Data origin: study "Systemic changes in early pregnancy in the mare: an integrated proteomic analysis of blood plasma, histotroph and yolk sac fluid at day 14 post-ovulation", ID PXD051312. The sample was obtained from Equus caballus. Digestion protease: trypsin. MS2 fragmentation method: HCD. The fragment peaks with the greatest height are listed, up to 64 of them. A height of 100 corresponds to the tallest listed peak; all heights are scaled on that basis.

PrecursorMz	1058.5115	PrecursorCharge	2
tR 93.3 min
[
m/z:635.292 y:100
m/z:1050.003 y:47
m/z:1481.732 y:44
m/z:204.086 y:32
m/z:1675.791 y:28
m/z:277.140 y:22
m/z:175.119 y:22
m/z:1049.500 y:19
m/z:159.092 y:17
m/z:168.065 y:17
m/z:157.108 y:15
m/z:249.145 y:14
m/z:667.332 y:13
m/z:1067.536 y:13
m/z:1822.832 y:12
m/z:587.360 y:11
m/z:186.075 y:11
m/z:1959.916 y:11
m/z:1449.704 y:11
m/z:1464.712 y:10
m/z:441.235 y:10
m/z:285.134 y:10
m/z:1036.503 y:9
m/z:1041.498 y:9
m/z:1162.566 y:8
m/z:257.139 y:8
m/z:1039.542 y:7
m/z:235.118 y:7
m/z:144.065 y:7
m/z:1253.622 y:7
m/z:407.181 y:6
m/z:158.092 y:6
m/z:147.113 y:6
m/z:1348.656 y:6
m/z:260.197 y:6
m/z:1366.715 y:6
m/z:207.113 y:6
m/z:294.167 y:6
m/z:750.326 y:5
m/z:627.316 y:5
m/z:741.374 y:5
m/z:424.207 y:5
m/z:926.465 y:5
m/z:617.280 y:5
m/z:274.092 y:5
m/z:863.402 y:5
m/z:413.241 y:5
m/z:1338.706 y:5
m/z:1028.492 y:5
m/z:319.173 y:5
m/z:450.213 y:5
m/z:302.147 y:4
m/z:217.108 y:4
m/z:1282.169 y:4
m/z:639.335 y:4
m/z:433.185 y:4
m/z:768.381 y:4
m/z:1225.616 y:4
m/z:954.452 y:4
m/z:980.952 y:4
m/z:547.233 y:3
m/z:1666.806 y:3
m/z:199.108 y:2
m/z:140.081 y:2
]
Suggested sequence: RHFPETWLWLDANMGSR
Certainty: 0.99
Mods: none
Precursor mass error: -1.1 ppm
Intensity explained: 76%
Cleavages seen: 13 of 16
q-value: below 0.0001
Neutral mass: 2115.008 Da
Order not shown by the fragments: P4-E5, A12-N13, G15-S16
Peaks accounted for: y6 = 635.292 | p-NH3++ = 1050.003 | b11 = 1481.732 | y14 = 1675.791 | b2-NH3 = 277.140 | y1 = 175.119 | y9 = 1049.500 | immonium W = 159.092 | y1-H2O = 157.108 | b5 = 667.332 | b8 = 1067.536 | y15 = 1822.832 | y16 = 1959.916 | y12 = 1449.704 | b11-NH3 = 1464.712 | b3 = 441.235 | int(HF) = 285.134 | y10 = 1162.566 | int(HF-CO) = 257.139 | a8 = 1039.542 | b9 = 1253.622 | y1-NH3 = 158.092 | y11 = 1348.656 | b10 = 1366.715 | b2 = 294.167 | y7 = 750.326 | b9++ = 627.316 | b11++ = 741.374 | b3-NH3 = 424.207 | a7 = 926.465 | y6-H2O = 617.280 | y8 = 863.402 | a3 = 413.241 | a10 = 1338.706 | y3 = 319.173 | y4 = 450.213 | y3-NH3 = 302.147 | a5 = 639.335 | y4-NH3 = 433.185 | b6 = 768.381 | b7 = 954.452 | y5-NH3 = 547.233 | b13 = 1666.806